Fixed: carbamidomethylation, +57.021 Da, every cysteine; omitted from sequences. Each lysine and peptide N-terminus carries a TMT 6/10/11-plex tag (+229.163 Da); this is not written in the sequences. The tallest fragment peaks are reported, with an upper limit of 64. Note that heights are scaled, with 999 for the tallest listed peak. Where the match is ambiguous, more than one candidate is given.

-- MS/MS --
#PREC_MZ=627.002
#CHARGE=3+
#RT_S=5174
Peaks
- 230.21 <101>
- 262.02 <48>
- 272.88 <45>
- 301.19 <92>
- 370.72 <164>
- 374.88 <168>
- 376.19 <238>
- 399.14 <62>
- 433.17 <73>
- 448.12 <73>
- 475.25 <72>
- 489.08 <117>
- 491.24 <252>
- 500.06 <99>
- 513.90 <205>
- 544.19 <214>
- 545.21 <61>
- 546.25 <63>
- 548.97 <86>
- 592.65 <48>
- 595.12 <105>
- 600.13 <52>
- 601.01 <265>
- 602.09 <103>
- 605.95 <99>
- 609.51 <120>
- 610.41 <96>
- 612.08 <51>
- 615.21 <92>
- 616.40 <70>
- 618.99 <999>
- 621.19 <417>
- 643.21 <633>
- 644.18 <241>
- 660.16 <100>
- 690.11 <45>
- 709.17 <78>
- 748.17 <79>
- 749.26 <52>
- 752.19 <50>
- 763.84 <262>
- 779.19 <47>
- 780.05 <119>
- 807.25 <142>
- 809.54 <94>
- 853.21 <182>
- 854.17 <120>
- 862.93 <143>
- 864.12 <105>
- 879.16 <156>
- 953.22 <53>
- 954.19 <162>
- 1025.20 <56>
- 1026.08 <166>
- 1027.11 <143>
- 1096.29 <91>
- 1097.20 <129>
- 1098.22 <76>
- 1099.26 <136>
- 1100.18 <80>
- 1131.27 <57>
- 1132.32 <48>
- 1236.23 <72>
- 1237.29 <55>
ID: SVQVPIYDFTTHSR
Posterior probability: 0.99
Elemental formula: C82[13C]4H132N21[15N]O25
Calculated monoisotopic mass: 1877.9839 Da
Matched intensity: 48%
Bonds covered: 8 of 13
Neutral mass: 1877.984 Da
Peak identities: 262.02 = y2 | 301.19 = y5^2+ | 399.14 = y3 | 500.06 = y4 | 513.90 = y8^2+ | 544.19 = b3 | 545.21 = b3 iso1 | 601.01 = y5 | 602.09 = y5 iso1 | 609.51 = y10-H2O^2+ | 615.21 = a4 | 618.99 = y10^2+ | 643.21 = b4 | 644.18 = b4 iso1 | 690.11 = b10^2+ | 748.17 = y6 | 809.54 = b12^2+ | 853.21 = b6 | 854.17 = b6 iso1 | 1026.08 = y8 | 1131.27 = b8 | 1132.32 = b8 iso1 | 1236.23 = y10 | 1237.29 = y10 iso1

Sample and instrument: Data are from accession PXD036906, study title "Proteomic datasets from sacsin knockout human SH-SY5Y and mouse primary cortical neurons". The sample comes from Mus musculus. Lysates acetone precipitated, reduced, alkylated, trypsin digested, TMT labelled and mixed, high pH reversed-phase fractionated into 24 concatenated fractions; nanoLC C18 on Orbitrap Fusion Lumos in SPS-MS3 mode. Enzyme used for proteolysis: trypsin. Fragmented by CID. Fragment tolerance: 0.5 m/z.